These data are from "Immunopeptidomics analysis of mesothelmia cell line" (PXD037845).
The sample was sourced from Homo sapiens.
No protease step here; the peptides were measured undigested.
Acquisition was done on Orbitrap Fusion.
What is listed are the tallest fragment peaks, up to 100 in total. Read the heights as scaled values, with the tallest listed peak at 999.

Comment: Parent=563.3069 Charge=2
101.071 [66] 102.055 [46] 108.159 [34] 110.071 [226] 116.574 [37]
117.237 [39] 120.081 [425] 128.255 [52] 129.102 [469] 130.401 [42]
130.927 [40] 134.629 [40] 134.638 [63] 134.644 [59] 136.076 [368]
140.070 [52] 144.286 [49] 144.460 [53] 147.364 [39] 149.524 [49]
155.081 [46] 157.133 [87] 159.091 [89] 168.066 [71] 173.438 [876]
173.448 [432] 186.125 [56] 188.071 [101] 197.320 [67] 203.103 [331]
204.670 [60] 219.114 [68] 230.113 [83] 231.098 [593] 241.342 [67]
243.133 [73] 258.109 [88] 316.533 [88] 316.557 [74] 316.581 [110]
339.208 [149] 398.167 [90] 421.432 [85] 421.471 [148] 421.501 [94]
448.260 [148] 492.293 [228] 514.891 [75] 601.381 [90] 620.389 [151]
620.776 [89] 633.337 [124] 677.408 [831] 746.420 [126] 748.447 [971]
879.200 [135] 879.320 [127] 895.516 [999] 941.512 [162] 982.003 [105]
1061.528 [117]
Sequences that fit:
1. TEFAGKGLRF (prob. 0.99)
Modified residues: none | Intensity explained: 46% | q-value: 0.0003 | Protein's organism: Homo sapiens | Observed mass: 1124.599 Da | Residues the ladder does not order: T1-E2, G7-F10
Interpreted peaks: 102.055 = imm(E), 120.081 = imm(F), 186.125 = int. GK, 203.103 = a2, 219.114 = int. FA, 231.098 = b2, 339.208 = y6(2+), 448.260 = y8(2+), 492.293 = y4, 620.389 = y5, 677.408 = y6, 748.447 = y7, 895.516 = y8